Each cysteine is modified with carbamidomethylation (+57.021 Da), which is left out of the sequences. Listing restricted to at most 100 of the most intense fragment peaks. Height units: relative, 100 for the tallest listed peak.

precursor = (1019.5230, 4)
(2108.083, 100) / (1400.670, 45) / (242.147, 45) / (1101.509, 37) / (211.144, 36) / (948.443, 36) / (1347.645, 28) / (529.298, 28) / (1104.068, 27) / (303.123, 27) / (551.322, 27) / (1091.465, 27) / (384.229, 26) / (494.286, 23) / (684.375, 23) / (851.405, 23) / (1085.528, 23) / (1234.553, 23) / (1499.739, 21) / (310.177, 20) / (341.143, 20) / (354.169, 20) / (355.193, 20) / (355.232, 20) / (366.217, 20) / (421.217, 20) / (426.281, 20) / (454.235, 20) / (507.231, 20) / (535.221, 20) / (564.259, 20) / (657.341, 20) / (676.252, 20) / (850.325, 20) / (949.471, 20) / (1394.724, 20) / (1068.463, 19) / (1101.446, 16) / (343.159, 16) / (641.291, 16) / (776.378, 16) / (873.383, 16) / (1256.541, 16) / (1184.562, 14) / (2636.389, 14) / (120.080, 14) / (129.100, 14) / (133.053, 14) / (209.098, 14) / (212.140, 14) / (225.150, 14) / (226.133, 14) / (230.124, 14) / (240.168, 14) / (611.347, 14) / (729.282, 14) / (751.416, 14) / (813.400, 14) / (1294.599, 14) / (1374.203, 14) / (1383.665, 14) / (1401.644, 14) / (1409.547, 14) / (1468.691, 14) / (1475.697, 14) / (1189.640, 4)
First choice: LQIAACSNQDPLQGTTGLVPLLGIDVWEHAYYLQYK
Assignment confidence: 0.90
Explained intensity: 32%; Bond coverage: 13 of 35; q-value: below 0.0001
Peak identities:
2108.08 → y17
1400.67 → y10
242.15 → b2
1101.51 → b10
1104.07 → y18++
551.32 → y4
1085.53 → y8
1499.74 → y11
310.18 → y2
355.23 → b3
657.34 → b6
949.47 → y15++
2636.39 → y23
1294.60 → b12-NH3
1374.20 → y24-NH3++

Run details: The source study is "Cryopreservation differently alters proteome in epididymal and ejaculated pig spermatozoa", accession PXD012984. The sample material stems from Sus scrofa domesticus. Sample conditions: material: spermatozoa. The protease here was trypsin. Note that the instrument was TripleTOF 5600.